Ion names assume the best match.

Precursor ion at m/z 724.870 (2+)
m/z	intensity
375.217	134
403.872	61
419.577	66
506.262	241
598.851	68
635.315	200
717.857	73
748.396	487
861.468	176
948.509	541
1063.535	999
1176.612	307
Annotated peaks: 375.22 y3, 506.26 y4, 635.32 y5, 748.40 y6, 861.47 y7, 948.51 y8, 1063.54 y9, 1176.61 y10
Candidate: GTNLDSILEMLDK 99%
Mods: none; Molecular formula: C61H105N15O23S; Residues the ladder does not order: G1-N3, L11-K13

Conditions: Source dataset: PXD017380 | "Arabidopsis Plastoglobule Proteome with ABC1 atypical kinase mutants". The sample under study is from Arabidopsis thaliana. Sample conditions: strain: Col-0; time: 2.5 weeks growth; medium: soil, 16 hour photoperiod. Proteins were proteolysed with trypsin. Mass spectrometer used: Q Exactive.